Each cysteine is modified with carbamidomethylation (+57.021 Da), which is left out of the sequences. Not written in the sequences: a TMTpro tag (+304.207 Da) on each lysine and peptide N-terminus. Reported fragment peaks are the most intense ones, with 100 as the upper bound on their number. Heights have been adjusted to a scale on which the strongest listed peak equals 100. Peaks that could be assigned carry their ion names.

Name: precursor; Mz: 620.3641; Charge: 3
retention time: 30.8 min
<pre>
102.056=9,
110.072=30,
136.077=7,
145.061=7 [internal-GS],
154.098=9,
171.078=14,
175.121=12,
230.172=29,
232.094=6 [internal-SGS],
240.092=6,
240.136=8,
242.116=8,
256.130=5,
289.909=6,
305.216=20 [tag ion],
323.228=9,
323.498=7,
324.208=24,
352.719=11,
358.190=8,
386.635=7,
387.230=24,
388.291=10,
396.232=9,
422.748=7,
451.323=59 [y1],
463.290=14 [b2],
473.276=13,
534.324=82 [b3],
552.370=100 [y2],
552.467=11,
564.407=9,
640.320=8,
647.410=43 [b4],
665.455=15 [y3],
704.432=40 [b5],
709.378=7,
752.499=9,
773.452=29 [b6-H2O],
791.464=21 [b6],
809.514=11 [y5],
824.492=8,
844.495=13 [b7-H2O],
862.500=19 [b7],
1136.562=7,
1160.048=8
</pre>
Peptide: GTALGSATSGSITK
Conf.: near certain, 99%
Modifications: only the fixed ones
Formula: C67[13C]14H141N17[15N]4O27
Mass error: +2.6 ppm
Observed mass: 1858.070 Da
Residues whose order the peaks leave open: G1-T2, T8-S9, G10-S11

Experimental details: The sample analysed here came from Mus musculus. Experimental condition: material: medial prefrontal cortex. enzyme=trypsin. The peptides were measured on Orbitrap Fusion Lumos.